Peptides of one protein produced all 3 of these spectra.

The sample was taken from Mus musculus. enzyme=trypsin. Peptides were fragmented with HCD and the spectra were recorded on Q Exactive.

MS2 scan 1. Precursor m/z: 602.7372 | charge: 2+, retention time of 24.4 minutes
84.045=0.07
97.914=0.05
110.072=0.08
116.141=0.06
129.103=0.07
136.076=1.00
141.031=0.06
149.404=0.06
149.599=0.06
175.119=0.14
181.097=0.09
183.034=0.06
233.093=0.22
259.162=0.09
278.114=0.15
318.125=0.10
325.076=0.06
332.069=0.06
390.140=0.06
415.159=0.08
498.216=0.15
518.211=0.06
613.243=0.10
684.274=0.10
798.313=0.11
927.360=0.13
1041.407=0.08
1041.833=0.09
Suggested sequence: YNENADYC(cam)R - very strong
Fragment matches:
y1	175.119
y3	498.216
y4	613.243
y5	684.274
y6	798.313
y7	927.360
y8	1041.407
b2	278.114
y2-NH3	318.125
immonium E-H2O	84.045
immonium Y	136.076

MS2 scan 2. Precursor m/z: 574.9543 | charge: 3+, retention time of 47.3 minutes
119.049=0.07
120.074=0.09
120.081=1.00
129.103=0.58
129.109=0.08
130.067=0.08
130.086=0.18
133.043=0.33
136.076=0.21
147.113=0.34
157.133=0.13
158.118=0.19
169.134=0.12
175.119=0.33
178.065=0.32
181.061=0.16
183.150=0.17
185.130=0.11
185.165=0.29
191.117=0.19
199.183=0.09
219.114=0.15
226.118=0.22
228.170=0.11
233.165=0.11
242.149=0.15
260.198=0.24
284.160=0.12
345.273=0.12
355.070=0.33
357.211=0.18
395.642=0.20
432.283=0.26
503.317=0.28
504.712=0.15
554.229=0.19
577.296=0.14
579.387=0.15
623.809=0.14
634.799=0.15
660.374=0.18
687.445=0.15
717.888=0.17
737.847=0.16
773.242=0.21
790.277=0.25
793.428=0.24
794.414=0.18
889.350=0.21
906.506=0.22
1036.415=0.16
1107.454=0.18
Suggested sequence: C(cam)QDDRDVFALATAIK - very strong
Fragment matches:
y1	147.113
y2	260.198
y4	432.283
y5	503.317
y7	687.445
y12(2+)	660.374
y13(2+)	717.888
b6	790.277
b6(2+)	395.642
b7	889.350
b8	1036.415
b9	1107.454
b9(2+)	554.229
y1-H2O	129.103
y1-NH3	130.086
b6-NH3	773.242
a1	133.043
AL-CO internal	157.133
AL internal	185.130
FA-CO internal	191.117
FA internal	219.114
ALAT internal	357.211
immonium F	120.081

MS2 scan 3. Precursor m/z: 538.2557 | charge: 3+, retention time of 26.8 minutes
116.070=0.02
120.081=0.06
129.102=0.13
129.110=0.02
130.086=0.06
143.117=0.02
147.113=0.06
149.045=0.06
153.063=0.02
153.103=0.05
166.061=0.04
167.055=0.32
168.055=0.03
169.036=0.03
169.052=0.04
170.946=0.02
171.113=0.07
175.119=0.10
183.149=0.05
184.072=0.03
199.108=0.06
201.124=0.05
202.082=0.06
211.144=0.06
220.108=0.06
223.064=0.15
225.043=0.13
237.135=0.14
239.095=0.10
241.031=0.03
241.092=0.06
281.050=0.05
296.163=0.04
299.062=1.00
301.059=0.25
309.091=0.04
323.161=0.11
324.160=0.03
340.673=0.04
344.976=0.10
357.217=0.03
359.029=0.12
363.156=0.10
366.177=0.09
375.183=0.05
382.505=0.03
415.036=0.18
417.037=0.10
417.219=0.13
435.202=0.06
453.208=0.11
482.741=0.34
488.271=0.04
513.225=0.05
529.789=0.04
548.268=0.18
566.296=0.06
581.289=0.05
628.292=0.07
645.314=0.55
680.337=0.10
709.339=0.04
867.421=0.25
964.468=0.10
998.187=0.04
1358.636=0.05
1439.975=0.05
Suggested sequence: VHESINSSNPMNQR - very strong
Fragment matches:
y1	175.119
y3	417.219
y5	645.314
y5(2+)	323.161
b2	237.135
b3	366.177
b4	453.208
b5	566.296
b6	680.337
b6(2+)	340.673
y5-NH3	628.292
b4-H2O	435.202
b7-H2O(2+)	375.183

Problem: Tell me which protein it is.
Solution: Meiosis-specific coiled-coil domain-containing protein MEIOC (Meioc, A2AG06).

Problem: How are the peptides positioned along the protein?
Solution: YNENADYCR (324-332), CQDDRDVFALATAIK (885-899), VHESINSSNPMNQR (946-959).

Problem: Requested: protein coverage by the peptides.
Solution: Sequence coverage is 4% (38 of 965 residues).